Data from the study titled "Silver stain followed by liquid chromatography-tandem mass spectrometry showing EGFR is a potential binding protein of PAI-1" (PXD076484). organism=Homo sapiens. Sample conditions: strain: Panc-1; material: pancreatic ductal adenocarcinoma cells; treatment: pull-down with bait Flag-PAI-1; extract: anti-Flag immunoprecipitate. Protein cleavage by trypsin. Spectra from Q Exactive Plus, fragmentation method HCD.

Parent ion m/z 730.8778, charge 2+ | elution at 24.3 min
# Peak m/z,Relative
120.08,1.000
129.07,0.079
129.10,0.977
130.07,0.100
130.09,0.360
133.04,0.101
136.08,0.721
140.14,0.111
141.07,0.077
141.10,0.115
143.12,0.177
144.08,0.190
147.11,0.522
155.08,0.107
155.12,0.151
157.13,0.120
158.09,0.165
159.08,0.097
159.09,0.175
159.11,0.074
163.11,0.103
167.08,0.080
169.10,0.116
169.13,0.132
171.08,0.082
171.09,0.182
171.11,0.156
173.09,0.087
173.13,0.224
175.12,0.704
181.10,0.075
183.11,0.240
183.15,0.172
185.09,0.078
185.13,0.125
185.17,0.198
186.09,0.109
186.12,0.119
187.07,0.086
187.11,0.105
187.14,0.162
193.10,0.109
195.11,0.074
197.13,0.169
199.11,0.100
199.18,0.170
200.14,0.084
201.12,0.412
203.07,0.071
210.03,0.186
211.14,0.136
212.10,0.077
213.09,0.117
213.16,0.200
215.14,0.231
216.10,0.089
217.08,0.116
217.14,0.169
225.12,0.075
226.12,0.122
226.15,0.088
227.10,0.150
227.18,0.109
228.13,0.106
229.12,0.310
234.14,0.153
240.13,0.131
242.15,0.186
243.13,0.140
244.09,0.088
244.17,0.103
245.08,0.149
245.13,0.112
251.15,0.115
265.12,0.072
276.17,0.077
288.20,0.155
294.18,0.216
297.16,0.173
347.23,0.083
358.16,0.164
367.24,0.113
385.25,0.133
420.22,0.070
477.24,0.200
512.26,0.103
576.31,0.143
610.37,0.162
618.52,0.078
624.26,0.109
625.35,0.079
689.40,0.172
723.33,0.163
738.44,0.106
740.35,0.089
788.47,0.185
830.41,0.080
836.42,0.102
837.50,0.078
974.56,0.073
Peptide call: VEEEHVILSMFK, probability 0.99
Modifications: none
Chemical formula: C66H105N15O20S
Calculated monoisotopic mass: 1459.7381 Da
Precursor error: +2.0 ppm
Backbone bonds with an ion: 9 of 11
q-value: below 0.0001
Precursor neutral mass: 1459.741 Da
Order not fixed by the main ion series: V1-E2, S9-M10
Peak labels: 120.08 is imm. F; 129.10 is y1-H2O; 130.09 is y1-NH3; 147.11 is y1; 201.12 is a2; 229.12 is b2; 276.17 is y2-H2O; 294.18 is y2; 358.16 is b3; 512.26 is y4; 624.26 is b5; 625.35 is y5; 723.33 is b6; 738.44 is y6; 836.42 is b7; 837.50 is y7; 974.56 is y8